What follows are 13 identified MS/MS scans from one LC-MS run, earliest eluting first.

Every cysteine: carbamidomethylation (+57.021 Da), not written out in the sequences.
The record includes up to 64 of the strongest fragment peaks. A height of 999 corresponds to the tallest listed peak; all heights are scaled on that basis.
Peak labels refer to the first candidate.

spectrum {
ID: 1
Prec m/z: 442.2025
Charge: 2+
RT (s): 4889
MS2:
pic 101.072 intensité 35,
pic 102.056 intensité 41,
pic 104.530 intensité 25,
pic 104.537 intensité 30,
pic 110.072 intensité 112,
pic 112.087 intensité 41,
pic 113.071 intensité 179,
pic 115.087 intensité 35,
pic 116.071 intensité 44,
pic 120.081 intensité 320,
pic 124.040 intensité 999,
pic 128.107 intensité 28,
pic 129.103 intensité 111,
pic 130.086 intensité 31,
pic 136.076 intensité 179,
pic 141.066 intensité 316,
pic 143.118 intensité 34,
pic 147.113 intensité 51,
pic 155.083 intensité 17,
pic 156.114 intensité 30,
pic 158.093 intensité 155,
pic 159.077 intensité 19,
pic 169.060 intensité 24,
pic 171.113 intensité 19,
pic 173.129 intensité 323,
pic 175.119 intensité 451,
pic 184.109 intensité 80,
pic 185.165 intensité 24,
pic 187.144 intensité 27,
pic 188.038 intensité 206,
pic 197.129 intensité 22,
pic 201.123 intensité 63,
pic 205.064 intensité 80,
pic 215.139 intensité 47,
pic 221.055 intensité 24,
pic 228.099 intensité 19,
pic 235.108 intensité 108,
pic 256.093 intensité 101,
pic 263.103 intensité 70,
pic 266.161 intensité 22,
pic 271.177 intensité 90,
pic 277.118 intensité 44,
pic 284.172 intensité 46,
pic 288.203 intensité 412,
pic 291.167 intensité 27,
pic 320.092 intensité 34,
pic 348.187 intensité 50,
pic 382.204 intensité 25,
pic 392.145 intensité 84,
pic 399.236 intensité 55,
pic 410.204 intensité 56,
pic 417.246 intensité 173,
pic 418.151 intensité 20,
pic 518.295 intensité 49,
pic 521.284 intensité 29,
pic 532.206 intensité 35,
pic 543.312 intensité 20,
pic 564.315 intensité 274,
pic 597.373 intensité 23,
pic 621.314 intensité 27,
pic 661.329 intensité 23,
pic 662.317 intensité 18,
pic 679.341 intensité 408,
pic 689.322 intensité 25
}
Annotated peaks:
175.119  y1
288.203  y2
417.246  y3
564.315  y4
679.341  y5
205.064  b2
320.092  b3
158.093  y1-NH3
271.177  y2-NH3
399.236  y3-H2O
661.329  y5-H2O
662.317  y5-NH3
141.066  b2-CH4SO
256.093  b3-CH4SO
532.206  b5-CH4SO
410.204  precursor-CH4SO++
392.145  DFE internal
102.056  imm(E)
112.087  imm(R-NH3)
120.081  imm(F)
Best candidate: GM(+15.99)DFEIR
Assignment confidence: almost certain, 99%
Monoisotopic mass: 882.3906 Da | Bonds covered: 5 of 6 | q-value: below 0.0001 | Taxon: Bordetella bronchiseptica

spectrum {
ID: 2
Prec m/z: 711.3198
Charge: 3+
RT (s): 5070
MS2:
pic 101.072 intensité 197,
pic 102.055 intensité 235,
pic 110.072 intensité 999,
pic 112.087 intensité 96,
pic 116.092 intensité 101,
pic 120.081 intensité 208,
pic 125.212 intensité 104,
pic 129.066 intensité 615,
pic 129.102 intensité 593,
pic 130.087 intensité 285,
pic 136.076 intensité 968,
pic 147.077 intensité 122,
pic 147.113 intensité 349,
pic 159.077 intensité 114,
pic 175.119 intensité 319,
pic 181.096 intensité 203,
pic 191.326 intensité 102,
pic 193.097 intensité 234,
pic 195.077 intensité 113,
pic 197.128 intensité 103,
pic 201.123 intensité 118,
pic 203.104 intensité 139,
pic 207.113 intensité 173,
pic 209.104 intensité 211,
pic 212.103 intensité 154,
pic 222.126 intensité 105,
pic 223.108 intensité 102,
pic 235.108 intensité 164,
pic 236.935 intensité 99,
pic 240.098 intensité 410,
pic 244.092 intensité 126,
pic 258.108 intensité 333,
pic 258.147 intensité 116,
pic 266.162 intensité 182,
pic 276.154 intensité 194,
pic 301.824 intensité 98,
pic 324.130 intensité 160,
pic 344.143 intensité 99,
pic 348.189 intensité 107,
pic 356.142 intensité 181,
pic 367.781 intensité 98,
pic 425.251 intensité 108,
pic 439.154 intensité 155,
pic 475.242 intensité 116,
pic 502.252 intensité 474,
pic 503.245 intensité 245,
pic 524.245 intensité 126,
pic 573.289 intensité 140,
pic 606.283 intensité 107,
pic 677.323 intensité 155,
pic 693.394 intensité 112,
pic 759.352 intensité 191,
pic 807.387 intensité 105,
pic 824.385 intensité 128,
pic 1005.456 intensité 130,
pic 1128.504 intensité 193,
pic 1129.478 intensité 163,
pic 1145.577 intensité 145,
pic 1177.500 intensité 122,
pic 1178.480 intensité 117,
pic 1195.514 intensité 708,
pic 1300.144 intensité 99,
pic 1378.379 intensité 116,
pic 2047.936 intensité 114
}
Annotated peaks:
175.119  y1
475.242  y3
606.283  y4
677.323  y5
824.385  y6
1195.514  y9
258.108  b2
1178.480  y9-NH3
240.098  b2-H2O
1177.500  b10-NH3
102.055  a1
324.130  DAH internal
344.143  LDD internal
439.154  DDAH internal
101.072  imm(Q)
110.072  imm(H)
112.087  imm(R-NH3)
120.081  imm(F)
136.076  imm(Y)
Best candidate: EQLDDAHKPCNFAMHYR
Assignment confidence: highly likely, 90%
Monoisotopic mass: 2130.9364 Da | Bonds covered: 7 of 16 | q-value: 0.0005 | Taxon: Bordetella bronchiseptica

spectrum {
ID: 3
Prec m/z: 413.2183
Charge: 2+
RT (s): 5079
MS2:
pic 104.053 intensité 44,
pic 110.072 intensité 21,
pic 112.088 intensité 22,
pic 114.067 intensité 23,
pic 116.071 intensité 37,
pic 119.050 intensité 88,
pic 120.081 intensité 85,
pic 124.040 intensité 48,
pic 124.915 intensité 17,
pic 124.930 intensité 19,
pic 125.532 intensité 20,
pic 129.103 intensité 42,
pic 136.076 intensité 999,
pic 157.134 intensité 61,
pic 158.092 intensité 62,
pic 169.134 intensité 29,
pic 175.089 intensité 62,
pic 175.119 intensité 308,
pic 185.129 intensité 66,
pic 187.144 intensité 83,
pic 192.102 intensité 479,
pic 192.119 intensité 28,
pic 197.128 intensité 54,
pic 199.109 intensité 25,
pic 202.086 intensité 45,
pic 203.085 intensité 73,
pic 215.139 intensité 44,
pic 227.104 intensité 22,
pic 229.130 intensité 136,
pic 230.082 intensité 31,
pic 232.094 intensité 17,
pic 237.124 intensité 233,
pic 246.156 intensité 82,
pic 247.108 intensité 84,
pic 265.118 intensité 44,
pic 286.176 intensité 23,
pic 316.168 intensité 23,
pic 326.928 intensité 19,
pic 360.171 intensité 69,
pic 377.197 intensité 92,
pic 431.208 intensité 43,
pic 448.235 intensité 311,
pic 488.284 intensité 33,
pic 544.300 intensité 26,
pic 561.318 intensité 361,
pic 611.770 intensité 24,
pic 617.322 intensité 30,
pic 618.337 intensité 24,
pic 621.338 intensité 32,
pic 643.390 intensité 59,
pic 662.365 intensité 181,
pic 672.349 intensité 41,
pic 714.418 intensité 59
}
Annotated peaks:
175.119  y1
246.156  y2
377.197  y3
448.235  y4
561.318  y5
662.365  y6
265.118  b2
158.092  y1-NH3
229.130  y2-NH3
360.171  y3-NH3
431.208  y4-NH3
247.108  b2-H2O
237.124  a2
157.134  LA-CO internal
175.089  AM-CO internal
185.129  LA internal
187.144  TL-CO internal
197.128  TL-H2O internal
203.085  AM internal
215.139  TL internal
286.176  TLA internal
316.168  LAM internal
104.053  imm(M)
112.088  imm(R-NH3)
136.076  imm(Y)
Best candidate: YTLAMAR
Assignment confidence: almost certain, 99%
Monoisotopic mass: 824.4215 Da | Bonds covered: 6 of 6 | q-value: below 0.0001 | Taxon: Bordetella bronchiseptica

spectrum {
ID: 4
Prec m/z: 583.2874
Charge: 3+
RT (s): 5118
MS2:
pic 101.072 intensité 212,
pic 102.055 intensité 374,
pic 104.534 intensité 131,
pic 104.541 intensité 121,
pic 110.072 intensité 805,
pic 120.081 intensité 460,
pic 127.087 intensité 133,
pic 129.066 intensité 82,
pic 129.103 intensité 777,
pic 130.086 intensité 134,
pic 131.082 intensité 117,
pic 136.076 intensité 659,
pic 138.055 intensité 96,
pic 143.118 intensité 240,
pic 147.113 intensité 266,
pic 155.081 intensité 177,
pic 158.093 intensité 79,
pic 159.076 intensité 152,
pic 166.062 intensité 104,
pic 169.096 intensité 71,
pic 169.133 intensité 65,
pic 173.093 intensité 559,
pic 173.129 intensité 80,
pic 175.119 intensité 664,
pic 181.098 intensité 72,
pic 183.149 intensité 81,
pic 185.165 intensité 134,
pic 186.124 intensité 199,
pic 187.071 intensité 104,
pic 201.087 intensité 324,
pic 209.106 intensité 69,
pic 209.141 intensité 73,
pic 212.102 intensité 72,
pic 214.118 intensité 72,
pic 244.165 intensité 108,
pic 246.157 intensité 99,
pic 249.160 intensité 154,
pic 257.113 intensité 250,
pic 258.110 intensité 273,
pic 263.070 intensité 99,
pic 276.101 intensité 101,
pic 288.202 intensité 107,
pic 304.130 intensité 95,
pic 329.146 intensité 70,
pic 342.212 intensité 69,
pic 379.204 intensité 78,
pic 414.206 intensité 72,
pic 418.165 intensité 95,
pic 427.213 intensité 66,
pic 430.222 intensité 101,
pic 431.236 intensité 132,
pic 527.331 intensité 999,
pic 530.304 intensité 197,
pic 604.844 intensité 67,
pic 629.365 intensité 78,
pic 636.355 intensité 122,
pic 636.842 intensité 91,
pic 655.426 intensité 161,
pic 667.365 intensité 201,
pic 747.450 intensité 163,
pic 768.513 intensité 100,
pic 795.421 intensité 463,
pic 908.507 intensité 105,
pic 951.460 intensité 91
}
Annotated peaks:
175.119  y1
246.157  y2
527.331  y5
655.426  y6
768.513  y7
636.842  y12++
201.087  b2
258.110  b3
329.146  b4
158.093  y1-NH3
342.212  y3-NH3
604.844  y12-CH4SO++
173.093  a2
276.101  GAM(+15.99) internal
102.055  imm(E)
Best candidate: AEGAM(+15.99)DAGNM(+15.99)LKPALAR
Assignment confidence: almost certain, 99%
Monoisotopic mass: 1746.8393 Da | Bonds covered: 9 of 16 | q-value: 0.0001 | Taxon: Bordetella bronchiseptica

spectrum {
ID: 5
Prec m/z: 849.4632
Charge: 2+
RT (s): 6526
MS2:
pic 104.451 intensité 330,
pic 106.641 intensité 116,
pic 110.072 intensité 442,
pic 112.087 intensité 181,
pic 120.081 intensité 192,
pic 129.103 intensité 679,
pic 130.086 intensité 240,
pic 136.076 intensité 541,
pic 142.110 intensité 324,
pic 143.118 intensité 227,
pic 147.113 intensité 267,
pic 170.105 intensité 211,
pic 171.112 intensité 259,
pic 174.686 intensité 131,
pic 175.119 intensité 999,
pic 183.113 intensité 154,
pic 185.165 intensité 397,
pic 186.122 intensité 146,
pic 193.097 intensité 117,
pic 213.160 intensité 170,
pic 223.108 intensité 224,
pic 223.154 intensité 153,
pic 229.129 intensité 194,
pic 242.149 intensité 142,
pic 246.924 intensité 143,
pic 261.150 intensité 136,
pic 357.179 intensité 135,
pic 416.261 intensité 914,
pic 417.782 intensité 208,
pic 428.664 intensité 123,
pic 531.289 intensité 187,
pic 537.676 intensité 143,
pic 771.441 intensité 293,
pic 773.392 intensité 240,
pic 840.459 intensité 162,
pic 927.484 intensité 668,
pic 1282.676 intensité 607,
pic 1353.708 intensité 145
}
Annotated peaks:
175.119  y1
416.261  y4
531.289  y5
927.484  y9
213.160  b2
771.441  b7
1282.676  b12
1353.708  b13
229.129  y2-NH3
185.165  a2
840.459  precursor-H2O++
143.118  AV-CO internal
171.112  AV internal
242.149  AVA internal
357.179  DAVA internal
112.087  imm(R-NH3)
Best candidate: LVSSEVRPAVEDAVAR
Assignment confidence: highly likely, 90%
Monoisotopic mass: 1696.9108 Da | Bonds covered: 6 of 15 | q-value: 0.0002 | Taxon: Bordetella bronchiseptica

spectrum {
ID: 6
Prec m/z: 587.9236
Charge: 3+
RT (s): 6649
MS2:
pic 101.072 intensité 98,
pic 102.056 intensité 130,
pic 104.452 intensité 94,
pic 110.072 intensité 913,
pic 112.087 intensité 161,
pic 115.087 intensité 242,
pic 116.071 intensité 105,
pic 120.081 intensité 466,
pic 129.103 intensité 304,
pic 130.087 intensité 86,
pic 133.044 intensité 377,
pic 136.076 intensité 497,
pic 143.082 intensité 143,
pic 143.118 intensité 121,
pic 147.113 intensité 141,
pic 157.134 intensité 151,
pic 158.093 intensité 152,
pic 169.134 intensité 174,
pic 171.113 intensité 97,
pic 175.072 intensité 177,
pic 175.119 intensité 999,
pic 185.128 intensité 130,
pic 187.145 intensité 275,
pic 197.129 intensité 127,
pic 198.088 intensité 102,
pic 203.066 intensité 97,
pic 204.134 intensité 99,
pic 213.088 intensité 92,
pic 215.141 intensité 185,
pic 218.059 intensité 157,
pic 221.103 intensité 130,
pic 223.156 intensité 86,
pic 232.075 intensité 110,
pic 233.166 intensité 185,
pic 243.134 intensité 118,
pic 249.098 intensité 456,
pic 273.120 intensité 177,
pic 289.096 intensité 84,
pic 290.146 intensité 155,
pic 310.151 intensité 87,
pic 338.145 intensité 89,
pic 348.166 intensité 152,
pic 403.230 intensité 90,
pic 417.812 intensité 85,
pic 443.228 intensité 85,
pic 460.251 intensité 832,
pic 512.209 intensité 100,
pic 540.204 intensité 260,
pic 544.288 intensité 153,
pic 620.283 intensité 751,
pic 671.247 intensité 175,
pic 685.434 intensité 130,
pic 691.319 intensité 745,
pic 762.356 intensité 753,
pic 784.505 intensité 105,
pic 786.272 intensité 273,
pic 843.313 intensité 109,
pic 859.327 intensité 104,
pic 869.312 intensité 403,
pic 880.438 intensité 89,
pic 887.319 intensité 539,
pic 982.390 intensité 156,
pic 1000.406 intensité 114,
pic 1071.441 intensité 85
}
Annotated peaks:
175.119  y1
290.146  y2
403.230  y3
460.251  y4
620.283  y5
691.319  y6
762.356  y7
203.066  b2
540.204  b5
671.247  b6
786.272  b7
887.319  b8
1000.406  b9
1071.441  b10
158.093  y1-NH3
273.120  y2-NH3
443.228  y4-NH3
869.312  b8-H2O
982.390  b9-H2O
175.072  a2
512.209  a5
859.327  a8
115.087  AA-CO internal
143.082  AA internal
143.118  GI-CO internal
157.134  IA-CO internal
171.113  GI internal
185.128  IA internal
187.145  TI-CO internal
197.129  TI-H2O internal
215.141  TI internal
218.059  CG internal
232.075  AC internal
289.096  ACG internal
338.145  AEH internal
102.056  imm(E)
110.072  imm(H)
112.087  imm(R-NH3)
133.044  imm(C(cam))
Best candidate: DSAEHMDTIAACGIDR
Assignment confidence: almost certain, 99%
Monoisotopic mass: 1760.7458 Da | Bonds covered: 12 of 15 | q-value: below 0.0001 | Taxon: Bordetella bronchiseptica

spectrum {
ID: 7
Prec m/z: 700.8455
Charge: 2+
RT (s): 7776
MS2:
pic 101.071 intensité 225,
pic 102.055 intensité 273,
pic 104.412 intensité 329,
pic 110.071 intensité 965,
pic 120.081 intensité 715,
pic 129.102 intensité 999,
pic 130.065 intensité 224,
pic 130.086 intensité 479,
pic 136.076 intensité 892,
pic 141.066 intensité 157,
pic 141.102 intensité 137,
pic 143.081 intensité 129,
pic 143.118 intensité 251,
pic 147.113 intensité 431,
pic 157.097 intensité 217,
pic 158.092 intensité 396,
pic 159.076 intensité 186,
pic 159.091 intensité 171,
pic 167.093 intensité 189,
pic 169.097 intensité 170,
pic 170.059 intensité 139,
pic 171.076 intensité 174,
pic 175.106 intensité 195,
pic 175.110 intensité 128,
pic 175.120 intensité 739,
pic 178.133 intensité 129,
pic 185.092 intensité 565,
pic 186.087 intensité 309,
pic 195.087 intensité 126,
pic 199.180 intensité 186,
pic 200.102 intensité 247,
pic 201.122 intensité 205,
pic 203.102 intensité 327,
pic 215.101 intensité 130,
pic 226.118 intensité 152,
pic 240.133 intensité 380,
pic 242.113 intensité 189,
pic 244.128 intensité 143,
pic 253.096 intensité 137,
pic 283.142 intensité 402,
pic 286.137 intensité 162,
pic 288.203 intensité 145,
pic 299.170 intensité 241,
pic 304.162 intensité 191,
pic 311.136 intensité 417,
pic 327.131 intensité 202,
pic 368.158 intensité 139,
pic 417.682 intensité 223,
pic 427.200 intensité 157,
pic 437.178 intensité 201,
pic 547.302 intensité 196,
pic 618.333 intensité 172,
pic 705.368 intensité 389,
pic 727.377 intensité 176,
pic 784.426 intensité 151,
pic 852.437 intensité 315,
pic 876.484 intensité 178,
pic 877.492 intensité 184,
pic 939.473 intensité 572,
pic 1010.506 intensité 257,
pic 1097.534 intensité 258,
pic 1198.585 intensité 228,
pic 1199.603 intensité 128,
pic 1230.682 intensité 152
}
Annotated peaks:
175.120  y1
547.302  y5
618.333  y6
705.368  y7
852.437  y8
939.473  y9
1010.506  y10
1097.534  y11
1198.585  y12
203.102  b2
158.092  y1-NH3
185.092  b2-H2O
286.137  b3-H2O
175.106  a2
120.081  imm(F)
Best candidate: TTTSASFSAGLAMR
Assignment confidence: almost certain, 99%
Monoisotopic mass: 1399.6766 Da | Bonds covered: 9 of 13 | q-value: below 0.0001 | Taxon: Bordetella bronchiseptica

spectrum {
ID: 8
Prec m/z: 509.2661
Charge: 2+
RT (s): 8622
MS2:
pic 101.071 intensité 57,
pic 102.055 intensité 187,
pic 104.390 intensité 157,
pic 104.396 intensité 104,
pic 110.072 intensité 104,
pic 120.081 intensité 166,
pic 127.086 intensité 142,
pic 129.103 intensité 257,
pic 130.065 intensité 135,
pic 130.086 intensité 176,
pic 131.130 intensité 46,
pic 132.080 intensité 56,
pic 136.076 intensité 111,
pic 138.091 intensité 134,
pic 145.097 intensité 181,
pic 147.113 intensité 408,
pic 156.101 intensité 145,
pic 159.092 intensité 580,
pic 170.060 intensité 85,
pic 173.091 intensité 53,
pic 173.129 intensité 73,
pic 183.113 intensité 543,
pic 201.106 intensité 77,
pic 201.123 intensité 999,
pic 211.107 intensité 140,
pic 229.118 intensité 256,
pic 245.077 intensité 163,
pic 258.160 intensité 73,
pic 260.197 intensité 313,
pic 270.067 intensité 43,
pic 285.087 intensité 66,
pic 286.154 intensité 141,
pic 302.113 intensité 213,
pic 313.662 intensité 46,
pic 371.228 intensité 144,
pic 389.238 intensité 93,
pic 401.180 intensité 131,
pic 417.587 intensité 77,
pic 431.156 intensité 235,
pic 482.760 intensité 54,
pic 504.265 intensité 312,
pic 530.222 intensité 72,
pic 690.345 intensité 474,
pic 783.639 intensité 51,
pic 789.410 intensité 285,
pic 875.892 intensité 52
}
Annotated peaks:
147.113  y1
260.197  y2
389.238  y3
504.265  y4
690.345  y5
789.410  y6
229.118  b2
129.103  y1-H2O
130.086  y1-NH3
371.228  y3-H2O
211.107  b2-H2O
102.055  a1
201.123  a2
245.077  DE internal
258.160  VW-CO internal
286.154  VW internal
302.113  WD internal
401.180  VWD internal
431.156  WDE internal
530.222  VWDE internal
159.092  imm(W)
Best candidate: EVVWDELK
Assignment confidence: almost certain, 99%
Monoisotopic mass: 1016.5179 Da | Bonds covered: 6 of 7 | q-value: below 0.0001 | Taxon: Bordetella bronchiseptica

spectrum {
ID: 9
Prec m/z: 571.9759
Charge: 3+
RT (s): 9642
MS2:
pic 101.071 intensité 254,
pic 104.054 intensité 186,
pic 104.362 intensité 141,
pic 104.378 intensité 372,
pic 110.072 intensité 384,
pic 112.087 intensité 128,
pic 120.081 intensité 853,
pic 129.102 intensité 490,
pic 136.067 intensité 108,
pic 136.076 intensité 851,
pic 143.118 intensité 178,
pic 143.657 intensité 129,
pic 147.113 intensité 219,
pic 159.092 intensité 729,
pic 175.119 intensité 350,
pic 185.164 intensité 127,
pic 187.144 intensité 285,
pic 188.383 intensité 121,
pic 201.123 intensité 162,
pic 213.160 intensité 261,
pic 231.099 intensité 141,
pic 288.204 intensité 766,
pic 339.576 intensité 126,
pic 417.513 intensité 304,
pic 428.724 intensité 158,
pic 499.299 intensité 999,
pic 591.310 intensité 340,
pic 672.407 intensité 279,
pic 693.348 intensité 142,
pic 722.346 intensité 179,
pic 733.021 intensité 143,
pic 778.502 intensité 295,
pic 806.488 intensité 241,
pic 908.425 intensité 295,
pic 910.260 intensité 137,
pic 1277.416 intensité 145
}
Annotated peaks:
175.119  y1
288.204  y2
591.310  y5
722.346  y6
908.425  y7
499.299  b4
806.488  b7
101.071  imm(Q)
104.054  imm(M)
112.087  imm(R-NH3)
159.092  imm(W)
Best candidate: RITQPPIWMSTDLR
Assignment confidence: highly likely, 90%
Monoisotopic mass: 1712.9032 Da | Bonds covered: 6 of 13 | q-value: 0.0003 | Taxon: Bordetella bronchiseptica

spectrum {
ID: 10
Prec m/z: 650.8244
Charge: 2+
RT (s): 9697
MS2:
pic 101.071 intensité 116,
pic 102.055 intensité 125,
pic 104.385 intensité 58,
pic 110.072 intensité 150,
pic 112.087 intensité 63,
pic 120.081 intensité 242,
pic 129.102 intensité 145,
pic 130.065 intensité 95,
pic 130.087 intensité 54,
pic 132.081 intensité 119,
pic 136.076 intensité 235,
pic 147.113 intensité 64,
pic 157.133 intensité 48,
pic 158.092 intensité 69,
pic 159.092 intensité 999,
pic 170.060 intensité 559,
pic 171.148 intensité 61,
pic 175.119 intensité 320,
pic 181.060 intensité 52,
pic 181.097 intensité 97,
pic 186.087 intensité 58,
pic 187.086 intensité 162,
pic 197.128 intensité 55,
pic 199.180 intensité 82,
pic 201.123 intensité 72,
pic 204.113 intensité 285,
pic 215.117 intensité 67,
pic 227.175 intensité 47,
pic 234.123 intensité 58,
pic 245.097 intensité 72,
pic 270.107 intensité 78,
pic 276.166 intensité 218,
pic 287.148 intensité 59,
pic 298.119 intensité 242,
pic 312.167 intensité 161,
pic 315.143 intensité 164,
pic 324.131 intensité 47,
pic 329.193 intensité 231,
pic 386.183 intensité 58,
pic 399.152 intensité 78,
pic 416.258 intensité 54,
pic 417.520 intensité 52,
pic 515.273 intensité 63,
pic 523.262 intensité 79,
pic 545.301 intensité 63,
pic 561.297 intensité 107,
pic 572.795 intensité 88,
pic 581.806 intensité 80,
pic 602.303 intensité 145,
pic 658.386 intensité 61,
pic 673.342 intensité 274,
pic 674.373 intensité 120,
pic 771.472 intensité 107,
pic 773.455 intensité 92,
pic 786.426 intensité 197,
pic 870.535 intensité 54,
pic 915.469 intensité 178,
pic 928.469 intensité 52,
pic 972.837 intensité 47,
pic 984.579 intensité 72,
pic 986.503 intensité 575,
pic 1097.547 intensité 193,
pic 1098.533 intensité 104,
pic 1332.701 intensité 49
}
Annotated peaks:
175.119  y1
329.193  y3
515.273  y4
602.303  y5
673.342  y6
786.426  y7
915.469  y8
986.503  y9
315.143  b2
386.183  b3
158.092  y1-NH3
215.117  y2-NH3
312.167  y3-NH3
1097.547  y10-NH3
298.119  b2-NH3
287.148  a2
101.071  imm(Q)
102.055  imm(E)
112.087  imm(R-NH3)
159.092  imm(W)
Best candidate: WQAEIASWPGR
Assignment confidence: almost certain, 99%
Monoisotopic mass: 1299.6360 Da | Bonds covered: 8 of 10 | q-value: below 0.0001 | Taxon: Bordetella bronchiseptica

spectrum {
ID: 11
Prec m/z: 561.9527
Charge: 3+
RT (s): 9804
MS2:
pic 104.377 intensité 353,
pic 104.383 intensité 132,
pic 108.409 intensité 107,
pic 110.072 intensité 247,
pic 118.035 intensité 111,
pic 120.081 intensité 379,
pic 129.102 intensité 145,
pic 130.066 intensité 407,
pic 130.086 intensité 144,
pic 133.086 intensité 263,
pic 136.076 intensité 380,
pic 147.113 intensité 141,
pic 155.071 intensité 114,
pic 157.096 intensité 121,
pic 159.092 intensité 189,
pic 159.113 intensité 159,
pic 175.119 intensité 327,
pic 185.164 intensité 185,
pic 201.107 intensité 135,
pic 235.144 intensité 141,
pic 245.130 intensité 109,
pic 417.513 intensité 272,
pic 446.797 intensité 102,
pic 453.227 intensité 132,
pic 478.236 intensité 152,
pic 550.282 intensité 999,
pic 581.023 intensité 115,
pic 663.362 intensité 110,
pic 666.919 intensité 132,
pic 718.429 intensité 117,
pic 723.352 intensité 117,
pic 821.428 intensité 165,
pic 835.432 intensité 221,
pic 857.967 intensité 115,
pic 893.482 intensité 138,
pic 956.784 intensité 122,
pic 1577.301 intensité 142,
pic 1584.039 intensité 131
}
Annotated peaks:
175.119  y1
453.227  y3
550.282  y4
663.362  y5
821.428  y7
478.236  b5
157.096  a2
110.072  imm(H)
120.081  imm(F)
159.092  imm(W)
Best candidate: SPGHVWQASAIPMFR
Assignment confidence: highly likely, 90%
Monoisotopic mass: 1682.8351 Da | Bonds covered: 6 of 14 | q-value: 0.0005 | Taxon: Bordetella bronchiseptica

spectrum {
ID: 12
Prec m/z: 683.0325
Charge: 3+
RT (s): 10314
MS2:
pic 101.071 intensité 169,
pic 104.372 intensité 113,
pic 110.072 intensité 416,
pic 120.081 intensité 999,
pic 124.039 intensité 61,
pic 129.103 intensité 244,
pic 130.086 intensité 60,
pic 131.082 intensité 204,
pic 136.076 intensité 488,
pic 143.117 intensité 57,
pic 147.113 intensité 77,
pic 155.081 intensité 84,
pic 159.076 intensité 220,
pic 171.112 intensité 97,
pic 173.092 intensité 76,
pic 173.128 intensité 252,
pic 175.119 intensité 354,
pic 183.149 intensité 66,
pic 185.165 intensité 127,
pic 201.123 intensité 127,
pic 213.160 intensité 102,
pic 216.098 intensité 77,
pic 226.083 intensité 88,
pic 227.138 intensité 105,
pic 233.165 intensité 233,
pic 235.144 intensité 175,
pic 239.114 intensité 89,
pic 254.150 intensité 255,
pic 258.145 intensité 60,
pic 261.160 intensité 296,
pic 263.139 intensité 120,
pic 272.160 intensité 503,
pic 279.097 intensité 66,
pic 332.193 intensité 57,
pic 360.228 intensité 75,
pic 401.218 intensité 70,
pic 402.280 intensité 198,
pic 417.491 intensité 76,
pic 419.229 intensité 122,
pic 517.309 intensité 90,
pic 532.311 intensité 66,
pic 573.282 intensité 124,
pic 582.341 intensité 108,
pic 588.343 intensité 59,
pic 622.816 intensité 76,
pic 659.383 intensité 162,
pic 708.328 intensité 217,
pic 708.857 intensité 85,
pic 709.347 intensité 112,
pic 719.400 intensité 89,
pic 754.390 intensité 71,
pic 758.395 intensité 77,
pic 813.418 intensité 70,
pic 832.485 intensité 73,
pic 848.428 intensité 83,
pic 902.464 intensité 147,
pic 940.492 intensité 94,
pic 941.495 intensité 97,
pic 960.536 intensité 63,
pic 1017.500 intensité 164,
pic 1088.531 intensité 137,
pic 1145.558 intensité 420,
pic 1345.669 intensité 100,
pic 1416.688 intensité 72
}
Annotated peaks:
175.119  y1
402.280  y3
517.309  y4
588.343  y5
659.383  y6
902.464  y8
1017.500  y9
1088.531  y10
1145.558  y11
573.282  y11++
622.816  y12++
1345.669  y13
1416.688  y14
708.857  y14++
758.395  y15++
159.076  b2
272.160  b3
419.229  b4
532.311  b5
254.150  b3-H2O
401.218  b4-H2O
131.082  a2
143.117  VA-CO internal
155.081  AT-H2O internal
171.112  VA internal
173.092  AT internal
173.128  TV-CO internal
185.165  LV-CO internal
201.123  TV internal
213.160  LV internal
233.165  IF-CO internal
258.145  TVG internal
261.160  IF internal
360.228  FLV internal
120.081  imm(F)
Best candidate: SAIFLVATVGADNEAADKVR
Assignment confidence: almost certain, 99%
Monoisotopic mass: 2046.0746 Da | Bonds covered: 16 of 19 | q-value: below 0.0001 | Taxon: Bordetella bronchiseptica

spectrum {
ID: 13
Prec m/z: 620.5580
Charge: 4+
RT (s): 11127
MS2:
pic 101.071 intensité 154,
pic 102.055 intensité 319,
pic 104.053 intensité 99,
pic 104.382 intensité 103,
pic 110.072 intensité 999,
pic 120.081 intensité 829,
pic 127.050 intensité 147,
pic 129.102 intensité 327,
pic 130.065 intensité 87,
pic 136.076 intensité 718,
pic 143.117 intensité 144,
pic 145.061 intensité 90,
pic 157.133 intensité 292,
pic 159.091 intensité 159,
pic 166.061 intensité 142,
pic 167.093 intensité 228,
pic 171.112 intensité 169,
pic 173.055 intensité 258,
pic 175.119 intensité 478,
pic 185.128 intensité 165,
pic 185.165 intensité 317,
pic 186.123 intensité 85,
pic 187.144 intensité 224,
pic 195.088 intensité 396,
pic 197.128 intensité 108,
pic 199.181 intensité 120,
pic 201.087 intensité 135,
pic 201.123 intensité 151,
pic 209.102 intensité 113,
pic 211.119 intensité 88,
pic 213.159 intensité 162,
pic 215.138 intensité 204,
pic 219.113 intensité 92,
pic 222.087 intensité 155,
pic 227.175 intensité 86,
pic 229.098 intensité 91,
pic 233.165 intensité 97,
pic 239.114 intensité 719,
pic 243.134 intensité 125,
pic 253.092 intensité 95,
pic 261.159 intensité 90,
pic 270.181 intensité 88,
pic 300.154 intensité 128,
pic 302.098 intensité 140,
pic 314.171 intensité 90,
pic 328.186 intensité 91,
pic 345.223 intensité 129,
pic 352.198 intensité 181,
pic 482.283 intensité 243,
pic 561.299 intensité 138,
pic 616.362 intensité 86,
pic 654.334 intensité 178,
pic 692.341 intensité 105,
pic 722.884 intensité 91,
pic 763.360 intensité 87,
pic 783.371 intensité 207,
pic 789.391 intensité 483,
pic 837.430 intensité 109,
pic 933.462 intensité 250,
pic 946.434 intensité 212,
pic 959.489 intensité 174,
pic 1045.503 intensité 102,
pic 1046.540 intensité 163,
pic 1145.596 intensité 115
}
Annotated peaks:
175.119  y1
345.223  y3
482.283  y4
654.334  y6
783.371  y7
946.434  y8
1045.503  y9
239.114  b2
352.198  b3
211.119  a2
314.171  VDV internal
328.186  IVD internal
102.055  imm(E)
110.072  imm(H)
120.081  imm(F)
136.076  imm(Y)
159.091  imm(W)
Best candidate: THIVDVWDHAFLVYEGDHAVR
Assignment confidence: highly likely, 90%
Monoisotopic mass: 2478.2080 Da | Bonds covered: 9 of 20 | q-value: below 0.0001 | Taxon: Bordetella bronchiseptica
Probable second peptide in the scan: GDELEAVVLGIDTDKER (3+, m/z 620.32): b2 173.055, b3 302.098, y6 763.360, y8 933.462, y9 1046.540

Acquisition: The sample originates from Bordetella bronchiseptica. Sample details: material: cells; medium: Stainer-Scholte medium. The digestion used trypsin. Measurements were performed with Q Exactive as the instrument.